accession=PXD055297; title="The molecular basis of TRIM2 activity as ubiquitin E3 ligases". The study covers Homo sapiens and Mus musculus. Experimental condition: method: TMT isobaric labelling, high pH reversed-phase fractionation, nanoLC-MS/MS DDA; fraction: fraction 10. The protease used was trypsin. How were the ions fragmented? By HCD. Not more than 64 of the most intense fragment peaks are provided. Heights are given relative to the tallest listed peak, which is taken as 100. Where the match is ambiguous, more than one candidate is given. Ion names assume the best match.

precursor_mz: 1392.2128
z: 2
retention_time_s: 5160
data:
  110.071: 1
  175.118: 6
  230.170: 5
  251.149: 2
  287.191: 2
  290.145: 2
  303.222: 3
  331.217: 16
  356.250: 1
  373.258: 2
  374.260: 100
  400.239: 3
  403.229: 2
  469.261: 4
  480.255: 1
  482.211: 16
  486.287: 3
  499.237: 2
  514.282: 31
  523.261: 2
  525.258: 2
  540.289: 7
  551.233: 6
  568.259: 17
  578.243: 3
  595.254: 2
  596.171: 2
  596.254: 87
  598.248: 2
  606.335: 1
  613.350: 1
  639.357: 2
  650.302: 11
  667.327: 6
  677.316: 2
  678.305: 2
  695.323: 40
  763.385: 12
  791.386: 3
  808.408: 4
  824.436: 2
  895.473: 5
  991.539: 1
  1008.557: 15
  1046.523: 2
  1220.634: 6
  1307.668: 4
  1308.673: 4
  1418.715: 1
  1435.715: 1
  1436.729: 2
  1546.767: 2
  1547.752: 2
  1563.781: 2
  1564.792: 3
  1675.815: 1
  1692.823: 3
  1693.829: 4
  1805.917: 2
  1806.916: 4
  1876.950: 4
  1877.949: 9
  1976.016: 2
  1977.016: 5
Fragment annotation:
ion	m/z
H immonium	110.071
y(1)	175.118
tag ion	230.170
int(HL)	251.149
y(2)	290.145
a(1)	303.222
b(1)	331.217
y(3)	403.229
b(2)	482.211
y(4)-17	523.261
y(4)	540.289
a(3)	568.259
b(3)-18	578.243
b(3)	596.254
y(5)	639.357
a(4)	667.327
b(4)-18	677.316
b(4)	695.323
b(5)-17	791.386
b(5)	808.408
y(7)	824.436
y(8)	895.473
y(9)-17	991.539
y(9)	1008.557
b(9)	1220.634
y(12)	1307.668
y(12) M+1	1308.673
y(13)	1435.715
y(13) M+1	1436.729
b(12)-17	1546.767
b(12)	1563.781
b(12) M+1	1564.792
y(15)-17	1675.815
y(15)	1692.823
y(15) M+1	1693.829
y(16)	1805.917
y(16) M+1	1806.916
y(17)	1876.950
y(18)	1976.016
Interpretation: [+229.1629]-TC[+47.9847]NVLVALEQQSPDIAQGVHLDR, fairly high, 90%
PTMs: a TMT 6/10/11-plex tag on the N-terminus and trioxidation on C2 | Mass error: -0.4 ppm | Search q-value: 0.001 | Residues the ladder does not order: P13-D14, Q17-G18